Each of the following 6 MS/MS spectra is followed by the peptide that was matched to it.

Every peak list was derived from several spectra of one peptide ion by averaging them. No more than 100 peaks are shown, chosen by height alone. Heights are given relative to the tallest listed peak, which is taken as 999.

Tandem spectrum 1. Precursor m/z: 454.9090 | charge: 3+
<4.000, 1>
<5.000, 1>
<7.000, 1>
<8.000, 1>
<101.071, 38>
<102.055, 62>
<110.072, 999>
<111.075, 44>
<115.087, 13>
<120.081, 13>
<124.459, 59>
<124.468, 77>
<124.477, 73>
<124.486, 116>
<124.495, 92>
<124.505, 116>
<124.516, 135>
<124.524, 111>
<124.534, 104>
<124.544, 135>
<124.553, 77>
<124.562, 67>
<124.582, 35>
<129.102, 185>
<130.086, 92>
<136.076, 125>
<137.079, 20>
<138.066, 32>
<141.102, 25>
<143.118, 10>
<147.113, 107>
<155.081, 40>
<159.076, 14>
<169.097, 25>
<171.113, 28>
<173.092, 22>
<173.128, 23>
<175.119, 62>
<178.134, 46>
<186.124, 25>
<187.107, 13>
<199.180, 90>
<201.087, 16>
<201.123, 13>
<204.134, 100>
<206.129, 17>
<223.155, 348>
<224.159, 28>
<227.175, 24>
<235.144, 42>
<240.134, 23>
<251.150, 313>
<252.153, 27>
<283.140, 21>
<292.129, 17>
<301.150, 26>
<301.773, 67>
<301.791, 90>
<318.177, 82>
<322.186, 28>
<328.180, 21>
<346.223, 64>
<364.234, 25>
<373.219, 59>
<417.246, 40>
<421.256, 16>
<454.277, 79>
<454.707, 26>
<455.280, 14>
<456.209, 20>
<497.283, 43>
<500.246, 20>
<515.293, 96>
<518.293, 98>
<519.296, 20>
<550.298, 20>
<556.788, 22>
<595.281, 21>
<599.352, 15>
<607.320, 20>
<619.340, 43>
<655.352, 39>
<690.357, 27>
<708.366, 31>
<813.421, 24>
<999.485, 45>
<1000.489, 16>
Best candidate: HLLGEGTHTVNGK (99%)
Theoretical neutral mass: 1361.7052 Da
Ions assigned: H immonium (110.072), a2 (223.155), b2 (251.150), y1-18 (129.102), y1 (147.113), y2 (204.134), y5 (518.293), y1-17 (130.086), internal-LL-28 (199.180), y3 (318.177), b3-18 (346.223), E immonium (102.055), y10 (999.485), H immonium M+1 (111.075), y4 (417.246), y6 (655.352), b7 (708.366), internal-LG (171.113), a2 M+1 (224.159), b2 M+1 (252.153), b7-18 (690.357), y3-17 (301.150), y2-18 (186.124), b3 (364.234), internal-LL (227.175), y8 (813.421), internal-TV-28 (173.128), y11(2+) (556.788), y6(2+) (328.180), b5 (550.298), b6 (607.320), y5 M+1 (519.296), y10(2+) (500.246), b4 (421.256), y10 M+1 (1000.489), internal-GT (159.076), internal-TV (201.123), y2-17 (187.107), internal-LG-28 (143.118)

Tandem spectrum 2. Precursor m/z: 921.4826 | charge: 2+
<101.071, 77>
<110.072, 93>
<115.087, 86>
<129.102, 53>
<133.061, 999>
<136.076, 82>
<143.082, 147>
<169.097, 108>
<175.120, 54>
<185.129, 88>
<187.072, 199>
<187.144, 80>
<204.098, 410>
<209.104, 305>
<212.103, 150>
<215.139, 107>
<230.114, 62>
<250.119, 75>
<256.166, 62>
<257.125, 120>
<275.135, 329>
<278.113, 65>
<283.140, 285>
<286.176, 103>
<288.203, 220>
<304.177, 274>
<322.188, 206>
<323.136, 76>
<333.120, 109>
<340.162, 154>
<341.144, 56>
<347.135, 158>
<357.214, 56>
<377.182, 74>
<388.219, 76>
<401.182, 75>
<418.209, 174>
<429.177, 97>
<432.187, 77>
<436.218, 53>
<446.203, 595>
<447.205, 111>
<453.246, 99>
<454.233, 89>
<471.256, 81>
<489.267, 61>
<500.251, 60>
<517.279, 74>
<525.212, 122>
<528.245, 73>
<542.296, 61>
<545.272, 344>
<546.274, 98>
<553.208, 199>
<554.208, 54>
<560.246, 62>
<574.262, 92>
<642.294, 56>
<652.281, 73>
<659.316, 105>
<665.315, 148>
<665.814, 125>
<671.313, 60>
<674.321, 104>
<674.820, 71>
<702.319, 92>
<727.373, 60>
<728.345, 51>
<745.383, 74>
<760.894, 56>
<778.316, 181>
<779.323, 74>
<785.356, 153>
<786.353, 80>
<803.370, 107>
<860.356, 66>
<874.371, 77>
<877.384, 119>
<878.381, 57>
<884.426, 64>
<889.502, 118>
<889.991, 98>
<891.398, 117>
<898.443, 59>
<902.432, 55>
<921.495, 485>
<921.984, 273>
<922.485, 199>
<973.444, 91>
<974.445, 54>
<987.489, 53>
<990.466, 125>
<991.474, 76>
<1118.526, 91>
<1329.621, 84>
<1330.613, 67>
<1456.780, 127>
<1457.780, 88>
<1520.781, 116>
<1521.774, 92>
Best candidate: HALPM(ox)INILTFDGDIR (90%)
Theoretical neutral mass: 1840.9506 Da
Ions assigned: precursor(2+) (921.495), b2 (209.104), b3-18 (304.177), precursor(2+) M+1 (921.984), y2 (288.203), b3 (322.188), precursor(2+) M+2 (922.485), y13-64 (1456.780), y13 (1520.781), H immonium (110.072), y13 M+1 (1521.774), y13-64 M+1 (1457.780), y13(2+) (760.894), y1 (175.120)

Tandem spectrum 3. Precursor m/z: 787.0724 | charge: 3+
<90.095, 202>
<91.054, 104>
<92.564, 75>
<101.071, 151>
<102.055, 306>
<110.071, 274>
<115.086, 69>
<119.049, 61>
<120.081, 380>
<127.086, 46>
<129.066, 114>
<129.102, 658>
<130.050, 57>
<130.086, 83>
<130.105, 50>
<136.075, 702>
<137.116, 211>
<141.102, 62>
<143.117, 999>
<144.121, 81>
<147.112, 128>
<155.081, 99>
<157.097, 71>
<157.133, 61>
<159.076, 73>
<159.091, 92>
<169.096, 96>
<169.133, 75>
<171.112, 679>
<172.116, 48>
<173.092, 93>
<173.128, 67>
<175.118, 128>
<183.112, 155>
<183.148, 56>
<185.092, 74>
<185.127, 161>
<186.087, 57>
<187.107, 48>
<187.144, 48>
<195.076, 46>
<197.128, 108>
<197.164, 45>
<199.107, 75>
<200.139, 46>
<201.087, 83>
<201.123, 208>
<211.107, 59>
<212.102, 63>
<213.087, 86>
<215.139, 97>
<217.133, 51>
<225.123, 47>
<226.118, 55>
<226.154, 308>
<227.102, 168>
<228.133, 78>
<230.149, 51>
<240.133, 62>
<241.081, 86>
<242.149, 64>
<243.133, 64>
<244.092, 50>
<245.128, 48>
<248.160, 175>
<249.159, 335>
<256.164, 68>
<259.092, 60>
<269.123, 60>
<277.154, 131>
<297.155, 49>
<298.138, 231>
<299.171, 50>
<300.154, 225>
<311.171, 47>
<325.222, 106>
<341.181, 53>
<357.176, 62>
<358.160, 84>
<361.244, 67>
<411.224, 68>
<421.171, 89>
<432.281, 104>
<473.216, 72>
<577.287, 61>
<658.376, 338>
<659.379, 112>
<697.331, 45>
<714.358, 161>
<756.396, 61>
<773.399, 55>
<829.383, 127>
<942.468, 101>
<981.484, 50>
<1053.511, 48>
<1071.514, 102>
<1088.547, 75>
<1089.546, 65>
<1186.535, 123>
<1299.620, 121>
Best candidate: GLEVGATGFDPKVSLDDPEALTK (90%)
Theoretical neutral mass: 2358.1955 Da
Ions assigned: a2 (143.117), b2 (171.112), y1-18 (129.102), F immonium (120.081), y6 (658.376), E immonium (102.055), internal-PEA (298.138), b3 (300.154), y2 (248.160), y1 (147.112), y6 M+1 (659.379), internal-PKV (325.222), y4 (432.281), y10-17 (1071.514), internal-TGFD (421.171), y1-17 (130.086), a2 M+1 (144.121), internal-VGA (228.133), y10 (1088.547), internal-PEAL (411.224), y3 (361.244), y10 M+1 (1089.546), internal-EVGA (357.176), y7 (773.399), internal-DPK (341.181), y2-18 (230.149), y1-18 M+1 (130.105), b2 M+1 (172.116)

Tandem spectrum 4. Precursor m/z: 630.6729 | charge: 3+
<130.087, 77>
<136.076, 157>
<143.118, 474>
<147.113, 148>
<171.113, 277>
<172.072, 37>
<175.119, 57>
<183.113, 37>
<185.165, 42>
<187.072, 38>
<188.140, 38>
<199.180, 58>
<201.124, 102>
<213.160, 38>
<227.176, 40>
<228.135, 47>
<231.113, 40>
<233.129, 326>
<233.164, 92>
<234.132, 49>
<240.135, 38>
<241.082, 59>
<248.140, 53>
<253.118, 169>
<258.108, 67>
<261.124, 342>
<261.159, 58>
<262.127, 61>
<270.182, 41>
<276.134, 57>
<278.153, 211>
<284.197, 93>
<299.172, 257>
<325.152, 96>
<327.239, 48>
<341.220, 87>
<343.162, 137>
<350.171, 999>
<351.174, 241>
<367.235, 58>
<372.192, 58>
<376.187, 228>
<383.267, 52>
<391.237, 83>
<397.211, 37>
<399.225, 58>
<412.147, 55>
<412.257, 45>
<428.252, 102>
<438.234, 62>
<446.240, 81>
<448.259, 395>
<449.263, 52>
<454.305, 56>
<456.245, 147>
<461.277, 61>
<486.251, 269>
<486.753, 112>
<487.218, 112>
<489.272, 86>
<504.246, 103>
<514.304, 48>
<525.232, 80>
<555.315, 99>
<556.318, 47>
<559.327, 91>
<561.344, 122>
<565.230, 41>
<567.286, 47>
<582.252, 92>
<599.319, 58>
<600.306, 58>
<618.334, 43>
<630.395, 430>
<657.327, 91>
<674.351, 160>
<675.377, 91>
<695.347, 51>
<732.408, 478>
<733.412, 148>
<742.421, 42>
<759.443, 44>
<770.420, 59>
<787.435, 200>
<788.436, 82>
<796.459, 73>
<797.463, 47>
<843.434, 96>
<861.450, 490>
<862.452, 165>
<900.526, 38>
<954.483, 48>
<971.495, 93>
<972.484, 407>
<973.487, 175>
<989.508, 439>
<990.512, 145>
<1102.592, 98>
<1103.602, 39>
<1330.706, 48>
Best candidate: GLQFLDLIQ(deam)EGNIGLMK (98%)
Theoretical neutral mass: 1888.9968 Da
Ions assigned: y8 (861.450), y7 (732.408), a2 (143.118), y9-18 (972.484), y4 (448.259), y2-17 (261.124), b2 (171.113), b3 (299.172), internal-FLD (376.187), y2 (278.153), b7 (787.435), y9-18 M+1 (973.487), y8 M+1 (862.452), b6 (674.351), y7 M+1 (733.412), y1 (147.113), y5 (561.344), internal-QFLD (504.246), y8-18 (843.434), internal-IGL (284.197), internal-FL-28 (233.164), b6-17 (657.327), b5 (559.327), internal-FLDL (489.272), y3 (391.237), b7 M+1 (788.436), b4 (446.240), y1-17 (130.087), y2-17 M+1 (262.127), internal-LI-28 (199.180), internal-FL (261.159), internal-QF (276.134), internal-QF-28 (248.140), y4 M+1 (449.263), internal-NI (228.135), a7 (759.443), internal-LI (227.176), internal-EG (187.072), b8 (900.526), internal-GN (172.072)

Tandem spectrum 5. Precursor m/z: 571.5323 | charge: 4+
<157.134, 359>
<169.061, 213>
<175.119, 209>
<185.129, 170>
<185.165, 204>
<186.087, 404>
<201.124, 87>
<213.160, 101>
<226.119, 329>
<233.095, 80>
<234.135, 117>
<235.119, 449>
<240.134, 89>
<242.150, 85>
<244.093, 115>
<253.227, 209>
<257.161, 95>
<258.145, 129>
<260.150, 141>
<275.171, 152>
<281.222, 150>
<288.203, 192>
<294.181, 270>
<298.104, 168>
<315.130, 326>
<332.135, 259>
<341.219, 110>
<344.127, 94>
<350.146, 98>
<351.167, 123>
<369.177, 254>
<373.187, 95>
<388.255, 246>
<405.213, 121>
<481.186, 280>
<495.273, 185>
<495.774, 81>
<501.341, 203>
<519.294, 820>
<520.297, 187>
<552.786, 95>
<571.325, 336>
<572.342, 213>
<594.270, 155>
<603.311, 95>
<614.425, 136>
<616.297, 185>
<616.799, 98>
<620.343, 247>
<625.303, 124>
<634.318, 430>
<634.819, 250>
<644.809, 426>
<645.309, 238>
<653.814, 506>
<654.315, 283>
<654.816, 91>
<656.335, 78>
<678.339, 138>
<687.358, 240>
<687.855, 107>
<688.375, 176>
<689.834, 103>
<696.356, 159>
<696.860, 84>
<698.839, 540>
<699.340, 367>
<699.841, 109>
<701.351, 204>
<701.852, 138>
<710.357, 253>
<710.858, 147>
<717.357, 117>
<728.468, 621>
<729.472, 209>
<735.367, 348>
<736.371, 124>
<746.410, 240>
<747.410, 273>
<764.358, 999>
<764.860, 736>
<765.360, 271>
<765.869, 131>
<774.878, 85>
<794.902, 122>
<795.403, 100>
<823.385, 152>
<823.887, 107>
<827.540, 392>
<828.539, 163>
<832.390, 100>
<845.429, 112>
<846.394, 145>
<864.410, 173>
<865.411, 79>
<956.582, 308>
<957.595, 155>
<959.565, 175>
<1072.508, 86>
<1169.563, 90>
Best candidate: HPDMLTSVRPN(deam)GLEDTPQFK (99%)
Theoretical neutral mass: 2282.1001 Da
Ions assigned: y4 (519.294), b12(2+) (653.814), b2 (235.119), b12-18(2+) (644.809), y6 (735.367), b12(2+) M+1 (654.315), b4 (481.186), y2 (294.181), b3-18 (332.135), b13(2+) (710.357), y5 (620.343), b12-18(2+) M+1 (645.309), b13-18(2+) (701.351), y4 M+1 (520.297), b11-18(2+) (616.297), y7 (864.410), b5 (594.270), b15-18(2+) (823.385), b13(2+) M+1 (710.858), y7-18 (846.394), y4(2+) (260.150), b13-18(2+) M+1 (701.852), b11(2+) (625.303), y6 M+1 (736.371), y14(2+) (794.902), y3-17 (405.213), y6-18 (717.357), y15(2+) (845.429), b15-18(2+) M+1 (823.887), b15(2+) (832.390), y14(2+) M+1 (795.403), b11-18(2+) M+1 (616.799), b3 (350.146), y5-17 (603.311), internal-PQF (373.187), internal-PDM (344.127), b12(2+) M+2 (654.816), b14(2+) (774.878), y7 M+1 (865.411)

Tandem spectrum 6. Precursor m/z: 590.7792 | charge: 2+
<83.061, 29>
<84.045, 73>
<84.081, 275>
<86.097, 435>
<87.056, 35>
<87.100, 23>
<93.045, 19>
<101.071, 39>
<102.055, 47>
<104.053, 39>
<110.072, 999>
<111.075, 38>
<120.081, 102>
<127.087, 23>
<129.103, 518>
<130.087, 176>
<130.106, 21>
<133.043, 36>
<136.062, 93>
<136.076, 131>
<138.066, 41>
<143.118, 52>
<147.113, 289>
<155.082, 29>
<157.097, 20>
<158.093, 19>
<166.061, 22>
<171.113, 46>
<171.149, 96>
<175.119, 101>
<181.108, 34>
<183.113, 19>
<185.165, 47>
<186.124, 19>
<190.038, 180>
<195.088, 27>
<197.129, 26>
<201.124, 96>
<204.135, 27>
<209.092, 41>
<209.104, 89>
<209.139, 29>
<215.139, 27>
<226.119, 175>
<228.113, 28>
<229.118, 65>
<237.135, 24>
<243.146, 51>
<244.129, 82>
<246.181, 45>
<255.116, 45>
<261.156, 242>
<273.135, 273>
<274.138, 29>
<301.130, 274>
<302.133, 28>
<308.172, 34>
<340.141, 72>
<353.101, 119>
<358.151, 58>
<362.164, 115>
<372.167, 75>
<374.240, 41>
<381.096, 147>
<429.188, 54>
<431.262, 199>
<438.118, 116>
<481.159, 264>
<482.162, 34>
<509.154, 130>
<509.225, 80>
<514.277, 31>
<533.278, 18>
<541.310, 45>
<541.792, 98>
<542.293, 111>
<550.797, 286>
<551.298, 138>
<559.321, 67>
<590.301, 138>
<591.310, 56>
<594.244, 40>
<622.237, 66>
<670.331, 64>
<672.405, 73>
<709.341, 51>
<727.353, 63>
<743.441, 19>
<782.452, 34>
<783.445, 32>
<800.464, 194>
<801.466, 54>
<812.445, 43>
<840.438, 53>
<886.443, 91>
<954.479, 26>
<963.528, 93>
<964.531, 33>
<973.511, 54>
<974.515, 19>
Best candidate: H(ph)YGALQGLNK (99%)
Theoretical neutral mass: 1179.5438 Da
Ions assigned: H immonium (110.072), y1-18 (129.103), L/I immonium (86.097), y1 (147.113), K-17 immonium (84.081), a4 (481.159), y2 (261.156), y4 (431.262), y8 (800.464), a1 (190.038), y1-17 (130.087), b2 (381.096), Y immonium (136.076), b4 (509.154), a2 (353.101), b3 (438.118), y5-17 (542.293), precursor-98(2+) (541.792), y9 (963.528), y2-17 (244.129), y6 (672.405), Q-17 immonium (84.045), y5 (559.321), b5 (622.237), y8 M+1 (801.466), internal-GL-28 (143.118), y2-18 (243.146), internal-GL (171.113), y3 (374.240), a5 (594.244), Q immonium (101.071), H immonium M+1 (111.075), N immonium (87.056), a4 M+1 (482.162), y9 M+1 (964.531), L/I immonium M+1 (87.100), y1-18 M+1 (130.106), y7 (743.441)

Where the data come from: Source species: Escherichia coli. Fragment ions were generated by HCD.